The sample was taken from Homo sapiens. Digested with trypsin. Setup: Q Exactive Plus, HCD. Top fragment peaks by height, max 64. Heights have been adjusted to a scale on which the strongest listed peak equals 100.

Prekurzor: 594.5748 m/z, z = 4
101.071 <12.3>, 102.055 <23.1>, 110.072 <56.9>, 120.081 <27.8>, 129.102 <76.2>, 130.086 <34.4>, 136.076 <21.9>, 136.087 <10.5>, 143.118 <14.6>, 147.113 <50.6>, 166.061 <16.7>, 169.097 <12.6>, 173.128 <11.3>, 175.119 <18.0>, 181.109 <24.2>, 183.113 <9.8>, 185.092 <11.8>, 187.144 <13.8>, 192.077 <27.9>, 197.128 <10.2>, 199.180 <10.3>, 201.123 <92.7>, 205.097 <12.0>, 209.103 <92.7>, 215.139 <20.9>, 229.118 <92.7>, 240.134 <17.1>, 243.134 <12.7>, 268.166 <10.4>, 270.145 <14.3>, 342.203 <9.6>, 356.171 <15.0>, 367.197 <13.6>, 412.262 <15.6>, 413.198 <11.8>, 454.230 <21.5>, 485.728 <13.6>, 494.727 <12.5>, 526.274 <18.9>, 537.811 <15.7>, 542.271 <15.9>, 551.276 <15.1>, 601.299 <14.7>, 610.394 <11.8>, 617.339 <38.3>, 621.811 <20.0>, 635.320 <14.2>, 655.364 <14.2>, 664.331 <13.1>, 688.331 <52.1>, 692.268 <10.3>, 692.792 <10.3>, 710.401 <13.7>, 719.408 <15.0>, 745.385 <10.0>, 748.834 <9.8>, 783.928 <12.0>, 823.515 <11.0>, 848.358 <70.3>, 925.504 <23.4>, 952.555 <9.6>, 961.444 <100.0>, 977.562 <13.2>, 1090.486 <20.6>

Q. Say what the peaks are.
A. 102.06 [Imm-E], 110.07 [Imm-H], 120.08 [Imm-F], 129.10 [y_1-H2O+], 130.09 [y_1-NH3+], 147.11 [y_1+], 181.11 [a_2+], 209.10 [b_2+], 268.17 [int(GLP)], 356.17 [b_3+], 412.26 [y_8++], 526.27 [b_5+], 610.39 [y_6+], 617.34 [y_17+++], 655.36 [y_12++], 710.40 [y_13-H2O++], 719.41 [y_13++], 783.93 [y_14++], 823.52 [y_8+], 925.50 [y_17++], 952.56 [y_9+]

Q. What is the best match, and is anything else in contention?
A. AHFGLPSVEKEEVEGRPPIGVK 99%